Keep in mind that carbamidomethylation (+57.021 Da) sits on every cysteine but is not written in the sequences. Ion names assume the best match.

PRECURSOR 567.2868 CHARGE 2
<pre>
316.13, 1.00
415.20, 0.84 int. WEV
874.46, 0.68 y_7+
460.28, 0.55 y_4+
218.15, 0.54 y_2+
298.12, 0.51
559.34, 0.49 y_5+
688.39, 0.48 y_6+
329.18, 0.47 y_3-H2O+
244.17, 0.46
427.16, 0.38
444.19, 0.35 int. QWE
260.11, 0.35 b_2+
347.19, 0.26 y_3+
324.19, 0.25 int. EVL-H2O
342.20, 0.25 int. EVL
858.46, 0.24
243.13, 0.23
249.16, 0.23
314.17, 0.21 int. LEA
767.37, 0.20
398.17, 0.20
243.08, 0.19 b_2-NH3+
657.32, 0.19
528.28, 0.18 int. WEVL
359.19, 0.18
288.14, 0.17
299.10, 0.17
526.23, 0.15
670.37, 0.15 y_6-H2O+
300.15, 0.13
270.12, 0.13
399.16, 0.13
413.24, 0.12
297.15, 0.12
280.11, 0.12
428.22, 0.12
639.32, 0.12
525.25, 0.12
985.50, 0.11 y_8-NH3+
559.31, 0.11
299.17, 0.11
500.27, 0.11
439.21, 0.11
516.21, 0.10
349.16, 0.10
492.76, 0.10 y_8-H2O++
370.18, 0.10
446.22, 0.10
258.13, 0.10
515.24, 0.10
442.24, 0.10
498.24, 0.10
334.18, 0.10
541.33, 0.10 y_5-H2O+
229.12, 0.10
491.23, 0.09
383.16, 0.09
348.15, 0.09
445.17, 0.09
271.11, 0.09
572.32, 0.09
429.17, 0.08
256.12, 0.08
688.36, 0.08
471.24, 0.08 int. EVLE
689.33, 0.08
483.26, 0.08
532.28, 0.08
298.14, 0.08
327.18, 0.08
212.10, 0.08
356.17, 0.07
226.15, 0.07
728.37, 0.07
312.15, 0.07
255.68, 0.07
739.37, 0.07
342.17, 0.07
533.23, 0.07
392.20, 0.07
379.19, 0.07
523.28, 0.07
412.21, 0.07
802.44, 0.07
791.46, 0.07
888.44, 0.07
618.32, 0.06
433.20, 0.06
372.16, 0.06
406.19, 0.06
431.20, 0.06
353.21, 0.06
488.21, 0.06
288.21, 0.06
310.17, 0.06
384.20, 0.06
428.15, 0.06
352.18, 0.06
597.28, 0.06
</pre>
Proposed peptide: MQWEVLEAK
Probability: 0.99
Molecular formula: C51H80N12O15S
Monoisotopic mass: 1132.5587 Da
Intensity explained: 40%
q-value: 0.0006
Neutral mass: 1132.559 Da
Order not fixed by the main ion series: M1-Q2, A8-K9
Probably mixed in: IYGLELSDPK/2 at m/z 567.80, with y_2+ 244.17, b_3+ 334.18, y_3+ 359.19, y_4+ 446.22, y_5+ 559.31, y_8+ 858.46

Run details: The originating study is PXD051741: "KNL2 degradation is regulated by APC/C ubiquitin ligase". Sampled organism(s): Arabidopsis thaliana. Protein digestion was performed with trypsin. Note that the instrument was maXis.